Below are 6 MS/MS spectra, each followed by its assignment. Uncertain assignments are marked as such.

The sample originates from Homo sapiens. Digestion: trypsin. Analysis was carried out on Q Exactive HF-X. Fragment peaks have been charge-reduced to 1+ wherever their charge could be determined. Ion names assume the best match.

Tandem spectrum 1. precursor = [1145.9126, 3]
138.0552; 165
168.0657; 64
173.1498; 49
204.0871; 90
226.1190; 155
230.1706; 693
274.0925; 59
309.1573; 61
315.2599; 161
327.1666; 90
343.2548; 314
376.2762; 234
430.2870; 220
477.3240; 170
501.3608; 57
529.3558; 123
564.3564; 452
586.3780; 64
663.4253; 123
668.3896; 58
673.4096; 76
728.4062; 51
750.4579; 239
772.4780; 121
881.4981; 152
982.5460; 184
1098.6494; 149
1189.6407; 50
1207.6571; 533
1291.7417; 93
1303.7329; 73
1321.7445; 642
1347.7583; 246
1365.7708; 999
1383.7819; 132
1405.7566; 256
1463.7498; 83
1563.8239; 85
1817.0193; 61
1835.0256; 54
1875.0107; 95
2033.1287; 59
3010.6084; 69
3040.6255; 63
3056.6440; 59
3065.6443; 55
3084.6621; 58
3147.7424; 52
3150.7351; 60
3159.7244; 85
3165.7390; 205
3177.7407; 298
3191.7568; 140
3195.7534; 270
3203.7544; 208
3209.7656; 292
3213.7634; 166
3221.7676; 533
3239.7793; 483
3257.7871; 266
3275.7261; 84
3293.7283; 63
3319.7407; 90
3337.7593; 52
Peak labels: y1 (376.2762); y2 (477.3240); y3 (564.3564); y4 (663.4253); y5 (750.4579); y6 (881.4981); y7 (982.5460); y9 (1207.6571); y11 (1405.7566); y13 (1563.8239); y16 (1875.0107); b1 (343.2548); b2 (430.2870); b3 (529.3558); b4 (586.3780); b5 (673.4096); b6 (772.4780); y9-H2O (1189.6407); b9-H3PO4 (1098.6494); b12-H3PO4 (1463.7498); a1 (315.2599); a3 (501.3608); internal TPQ-H2O (309.1573); internal TPQ (327.1666); whole tag (230.1706)
Best candidate: [TMT6plex]-LSVGSVTS[Phospho]RPST[Phospho]PTLGTPTPQTMSVSTK[TMT6plex]
Chance of being right: 25%
Alternatives: [TMT6plex]-LSVGSVT[Phospho]SRPST[Phospho]PTLGTPTPQTMSVSTK[TMT6plex] - 20%; [TMT6plex]-LSVGSVTSRPS[Phospho]T[Phospho]PTLGTPTPQTMSVSTK[TMT6plex] - 10%; [TMT6plex]-LSVGSVTS[Phospho]RPSTPT[Phospho]LGTPTPQTMSVSTK[TMT6plex] - 10%
The peaks do not settle the modification site.

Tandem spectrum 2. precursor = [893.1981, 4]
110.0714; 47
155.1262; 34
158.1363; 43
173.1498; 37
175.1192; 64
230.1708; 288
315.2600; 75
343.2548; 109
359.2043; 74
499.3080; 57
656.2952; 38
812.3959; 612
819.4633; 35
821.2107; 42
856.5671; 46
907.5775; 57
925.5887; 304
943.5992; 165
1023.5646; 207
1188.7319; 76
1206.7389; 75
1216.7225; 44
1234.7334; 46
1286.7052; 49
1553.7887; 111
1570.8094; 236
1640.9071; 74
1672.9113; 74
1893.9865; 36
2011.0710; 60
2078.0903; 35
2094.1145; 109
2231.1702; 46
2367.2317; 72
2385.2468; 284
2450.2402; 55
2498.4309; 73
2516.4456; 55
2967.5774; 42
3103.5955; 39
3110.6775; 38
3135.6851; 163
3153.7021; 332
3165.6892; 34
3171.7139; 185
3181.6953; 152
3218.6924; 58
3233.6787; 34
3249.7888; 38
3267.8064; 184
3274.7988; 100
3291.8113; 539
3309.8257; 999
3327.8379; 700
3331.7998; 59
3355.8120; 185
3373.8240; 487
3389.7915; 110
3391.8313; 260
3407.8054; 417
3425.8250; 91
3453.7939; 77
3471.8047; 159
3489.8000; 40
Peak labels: y1 (175.1192); y3 (359.2043); y6 (812.3959); y11 (1570.8094); y15 (2011.0710); b1 (343.2548); y11-NH3 (1553.7887); y14-H2O (1893.9865); y16-CH4SO (2094.1145); y17-CH4SO (2231.1702); y19-CH4SO (2385.2468); b3-H3PO4 (499.3080); b4-H3PO4 (856.5671); b5-H3PO4 (1023.5646); a1 (315.2600); Imm-H (110.0714); whole tag (230.1708)
Best candidate: [TMT6plex]-IS[Phospho]SK[TMT6plex]S[Phospho]PGHM[Oxidation]VILDQTK[TMT6plex]GDHC[Carbamidomethyl]RPSR
Chance of being right: 45%
Alternatives: [TMT6plex]-ISS[Phospho]K[TMT6plex]S[Phospho]PGHM[Oxidation]VILDQTK[TMT6plex]GDHC[Carbamidomethyl]RPSR - 40%
The peaks do not settle the modification site.

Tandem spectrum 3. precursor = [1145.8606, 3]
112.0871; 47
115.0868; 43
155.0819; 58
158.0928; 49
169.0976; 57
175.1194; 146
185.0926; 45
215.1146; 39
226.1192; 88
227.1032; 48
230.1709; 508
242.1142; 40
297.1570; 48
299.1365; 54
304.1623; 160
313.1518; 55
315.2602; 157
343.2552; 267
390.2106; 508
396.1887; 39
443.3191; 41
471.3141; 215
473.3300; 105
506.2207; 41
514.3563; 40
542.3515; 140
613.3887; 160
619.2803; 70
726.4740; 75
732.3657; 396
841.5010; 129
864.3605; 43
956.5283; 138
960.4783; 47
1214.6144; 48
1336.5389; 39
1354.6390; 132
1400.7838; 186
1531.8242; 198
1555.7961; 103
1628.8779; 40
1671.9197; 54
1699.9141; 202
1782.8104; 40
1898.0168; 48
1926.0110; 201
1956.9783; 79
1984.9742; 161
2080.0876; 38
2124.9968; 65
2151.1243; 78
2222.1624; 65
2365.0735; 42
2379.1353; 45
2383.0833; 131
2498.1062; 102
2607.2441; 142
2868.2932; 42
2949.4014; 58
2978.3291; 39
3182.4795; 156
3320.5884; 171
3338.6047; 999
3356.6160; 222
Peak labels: y1 (175.1194); y4 (390.2106); y7 (619.2803); y8 (732.3657); y10 (960.4783); b1 (343.2552); b2 (471.3141); b3 (542.3515); b4 (613.3887); b5 (726.4740); b6 (841.5010); b7 (956.5283); b9 (1214.6144); b13 (1555.7961); y1-NH3 (158.0928); y2-NH3 (215.1146); y15-H3PO4 (1354.6390); y19-H3PO4 (1782.8104); a1 (315.2602); a2 (443.3191); a3 (514.3563); Imm-R-NH3 (112.0871); whole tag (230.1709)
Best candidate: [TMT6plex]-LQAALDDEEAGGRPAMEPGNGS[Phospho]LDLGGDSAGR
Chance of being right: 90%
Alternatives: none in contention
PTMs: a TMT 6/10/11-plex tag on the N-terminus and phosphorylation on S22; Formula: C134[13C]4H225N41[15N]O56PS; Precursor mass error: -0.4 ppm; Share of listed intensity explained: 44%; Bond coverage: 14 of 31; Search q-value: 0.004; Order taken from the database: A10-R13, P14-S22, L23-D24, G26-D28, S29-G31

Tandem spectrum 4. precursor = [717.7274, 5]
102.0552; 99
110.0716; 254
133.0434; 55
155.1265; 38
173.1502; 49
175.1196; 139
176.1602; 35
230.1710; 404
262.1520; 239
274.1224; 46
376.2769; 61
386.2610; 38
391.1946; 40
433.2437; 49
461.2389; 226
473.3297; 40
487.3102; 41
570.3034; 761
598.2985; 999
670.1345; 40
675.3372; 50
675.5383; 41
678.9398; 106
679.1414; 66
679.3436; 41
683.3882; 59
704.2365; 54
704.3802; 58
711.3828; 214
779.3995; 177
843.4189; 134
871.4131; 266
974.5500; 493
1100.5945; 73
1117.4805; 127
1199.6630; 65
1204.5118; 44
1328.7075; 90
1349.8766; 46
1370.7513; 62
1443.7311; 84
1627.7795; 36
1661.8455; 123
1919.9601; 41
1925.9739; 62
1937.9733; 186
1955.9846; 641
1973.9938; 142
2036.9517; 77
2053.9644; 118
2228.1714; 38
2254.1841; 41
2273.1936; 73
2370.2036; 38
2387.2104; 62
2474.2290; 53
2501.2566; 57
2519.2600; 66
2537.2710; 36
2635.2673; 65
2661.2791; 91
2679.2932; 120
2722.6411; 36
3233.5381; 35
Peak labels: y1 (175.1196); y2 (262.1520); y3 (391.1946); y6 (974.5500); b2 (461.2389); b3 (598.2985); b4 (711.3828); b5 (871.4131); b7 (1117.4805); b8 (1204.5118); y8-H3PO4 (1100.5945); y9-H3PO4 (1199.6630); y10-H3PO4 (1328.7075); y11-H3PO4 (1443.7311); a2 (433.2437); a3 (570.3034); a4 (683.3882); a5 (843.4189); internal LC[Carbamidomethyl] (274.1224); internal K[TMT6plex]E (487.3102); internal GS[Phospho]PK[TMT6plex] (679.3436); Imm-E (102.0552); Imm-H (110.0716); Imm-C(cam) (133.0434); whole tag (230.1710)
Best candidate: [TMT6plex]-C[Carbamidomethyl]AHLC[Carbamidomethyl]MDSVK[TMT6plex]TS[Phospho]DDEVGS[Phospho]PK[TMT6plex]EESR
Chance of being right: 60%
Alternatives: [TMT6plex]-C[Carbamidomethyl]AHLC[Carbamidomethyl]MDSVK[TMT6plex]T[Phospho]SDDEVGS[Phospho]PK[TMT6plex]EESR - 35%
The peaks do not settle the modification site.

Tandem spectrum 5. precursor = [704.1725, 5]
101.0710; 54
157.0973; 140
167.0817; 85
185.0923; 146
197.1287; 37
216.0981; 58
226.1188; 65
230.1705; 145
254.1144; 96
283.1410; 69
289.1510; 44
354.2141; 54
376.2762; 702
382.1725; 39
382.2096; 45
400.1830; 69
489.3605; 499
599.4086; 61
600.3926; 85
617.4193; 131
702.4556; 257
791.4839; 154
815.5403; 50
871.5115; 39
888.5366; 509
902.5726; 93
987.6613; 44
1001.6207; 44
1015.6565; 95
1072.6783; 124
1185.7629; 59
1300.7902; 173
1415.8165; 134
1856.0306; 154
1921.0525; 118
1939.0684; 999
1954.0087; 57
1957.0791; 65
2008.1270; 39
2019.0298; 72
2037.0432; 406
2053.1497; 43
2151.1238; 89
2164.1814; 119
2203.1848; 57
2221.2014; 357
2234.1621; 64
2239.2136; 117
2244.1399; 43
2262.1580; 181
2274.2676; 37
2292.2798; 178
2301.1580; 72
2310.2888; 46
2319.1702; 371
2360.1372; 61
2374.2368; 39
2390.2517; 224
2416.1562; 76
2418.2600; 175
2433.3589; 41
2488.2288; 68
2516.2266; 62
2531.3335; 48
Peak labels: y1 (376.2762); y2 (489.3605); y3 (617.4193); y5 (791.4839); y6 (888.5366); y7 (1001.6207); b2 (702.4556); b3 (815.5403); b4 (902.5726); b5 (1015.6565); b6 (1072.6783); b7 (1185.7629); b8 (1300.7902); b9 (1415.8165); b13 (1954.0087); b16 (2360.1372); b18 (2516.2266); y3-H2O (599.4086); y3-NH3 (600.3926); y6-NH3 (871.5115); b13-H3PO4 (1856.0306); b14-H3PO4 (2037.0432); b16-H3PO4 (2262.1580); b17-H3PO4 (2319.1702); b18-H3PO4 (2418.2600); b19-H3PO4 (2531.3335); a5 (987.6613); a18 (2488.2288); internal GV (157.0973); internal PS-H2O (167.0817); internal PS (185.0923); internal TN (216.0981); internal PQ (226.1188); internal PQG (283.1410); internal PQGV (382.2096); internal PSSQ (400.1830); Imm-Q (101.0710); whole tag (230.1705)
Best candidate: [TMT6plex]-K[TMT6plex]DLSLGLDDS[Phospho]RTNT[Phospho]PQGVLPSSQLK[TMT6plex]
Chance of being right: 65%
Alternatives: [TMT6plex]-K[TMT6plex]DLSLGLDDSRT[Phospho]NT[Phospho]PQGVLPSSQLK[TMT6plex] - 30%; [TMT6plex]-K[TMT6plex]DLSLGLDDS[Phospho]RT[Phospho]NTPQGVLPSSQLK[TMT6plex] - 5%
The peaks do not settle the modification site.

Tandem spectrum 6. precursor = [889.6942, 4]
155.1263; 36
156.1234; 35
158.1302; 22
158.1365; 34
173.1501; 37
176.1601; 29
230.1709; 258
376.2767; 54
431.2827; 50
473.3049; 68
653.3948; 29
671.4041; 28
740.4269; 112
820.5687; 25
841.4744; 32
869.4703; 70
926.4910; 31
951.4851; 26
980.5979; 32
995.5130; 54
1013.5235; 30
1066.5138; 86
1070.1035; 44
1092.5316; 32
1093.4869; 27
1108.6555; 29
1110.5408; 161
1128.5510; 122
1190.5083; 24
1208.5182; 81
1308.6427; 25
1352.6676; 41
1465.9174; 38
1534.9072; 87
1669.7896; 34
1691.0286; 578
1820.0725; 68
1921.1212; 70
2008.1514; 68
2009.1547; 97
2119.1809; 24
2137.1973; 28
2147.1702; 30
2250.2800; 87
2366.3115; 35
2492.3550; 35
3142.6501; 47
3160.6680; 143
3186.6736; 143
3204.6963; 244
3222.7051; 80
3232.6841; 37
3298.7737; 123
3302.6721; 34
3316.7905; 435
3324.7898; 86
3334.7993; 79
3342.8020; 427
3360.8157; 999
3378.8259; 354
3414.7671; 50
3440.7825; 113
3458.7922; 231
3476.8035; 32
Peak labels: y1 (376.2767); y3 (820.5687); y4 (980.5979); y5 (1108.6555); y6 (1465.9174); y8 (1691.0286); y9 (1820.0725); y10 (1921.1212); y11 (2008.1514); y12 (2137.1973); y13 (2250.2800); b2 (473.3049); b4 (671.4041); y12-H2O (2119.1809); b4-H2O (653.3948); b5-H3PO4 (740.4269); b6-H3PO4 (869.4703); b7-H3PO4 (926.4910); b8-H3PO4 (1093.4869); b9-H3PO4 (1208.5182); whole tag (230.1709); y11 M+1 (2009.1547)
Best candidate: [TMT6plex]-SRPTS[Phospho]EGS[Phospho]DIESTEPQK[TMT6plex]QC[Carbamidomethyl]SK[TMT6plex]K[TMT6plex]
Chance of being right: 60%
Alternatives: [TMT6plex]-SRPTS[Phospho]EGSDIES[Phospho]TEPQK[TMT6plex]QC[Carbamidomethyl]SK[TMT6plex]K[TMT6plex] - 25%
The peaks do not settle the modification site.